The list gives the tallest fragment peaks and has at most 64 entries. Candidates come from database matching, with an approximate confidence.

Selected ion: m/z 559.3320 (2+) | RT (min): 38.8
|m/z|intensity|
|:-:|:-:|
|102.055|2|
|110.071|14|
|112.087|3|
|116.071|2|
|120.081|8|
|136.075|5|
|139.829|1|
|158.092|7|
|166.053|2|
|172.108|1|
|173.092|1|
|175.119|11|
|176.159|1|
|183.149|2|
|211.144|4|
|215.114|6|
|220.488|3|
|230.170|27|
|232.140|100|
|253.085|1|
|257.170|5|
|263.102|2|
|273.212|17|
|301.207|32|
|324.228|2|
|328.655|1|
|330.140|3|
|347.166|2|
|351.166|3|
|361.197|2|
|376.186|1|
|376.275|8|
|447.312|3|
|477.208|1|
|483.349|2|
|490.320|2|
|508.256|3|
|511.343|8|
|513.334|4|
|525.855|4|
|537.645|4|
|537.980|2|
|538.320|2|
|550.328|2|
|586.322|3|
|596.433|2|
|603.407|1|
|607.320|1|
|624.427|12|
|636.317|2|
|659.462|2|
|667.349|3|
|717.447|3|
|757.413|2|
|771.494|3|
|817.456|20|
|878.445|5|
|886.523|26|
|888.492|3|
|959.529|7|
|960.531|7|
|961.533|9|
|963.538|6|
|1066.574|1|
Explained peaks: y1+ +R (175.119) | y2+ +G (232.140) | y3+ +D (347.166) | y5+ +LF (607.320) | y7+ +PL (817.456) | b1+ +(tmt)-A (301.207) | b3+ +PL (511.343) | b4+ +L (624.427) | b5+ +F (771.494) | b6+ +D (886.523) | y1-NH3+ (158.092) | y2-NH3+ (215.114) | y3-NH3+ (330.140) | y4-NH3+ (477.208) | a1+ (273.212) | a3+ (483.349) | a4+ (596.433) | precursor-H2O++ (550.328) | int. PL-CO (183.149) | int. PL (211.144) | int. FD (263.102) | int. PLL (324.228) | int. LFD (376.186) | int. PLLFD (586.322) | immonium R-NH3 (112.087) | immonium F (120.081) | intact tag (230.170)
Peptide matches:
- (tmt)-APLLFDGR (very high)
Mods: a TMT 6/10/11-plex tag on the N-terminus
Precursor error: +0.0 ppm
Explained intensity: 70%
Bond coverage: 6 of 7
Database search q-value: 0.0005
Protein: UDP-glucose 6-dehydrogenase (DQK91_06730, A0A6P1ZMD2)
Protein positions: 414-421
Precursor neutral mass: 1116.649 Da
Stretches of unproven order: P2-L3

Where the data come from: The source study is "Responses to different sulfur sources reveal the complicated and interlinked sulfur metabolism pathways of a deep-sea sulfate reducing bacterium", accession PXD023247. The specimen is from Oceanidesulfovibrio marinus. Proteins were cut into peptides with trypsin. Which instrument and fragmentation? Q Exactive Plus and HCD.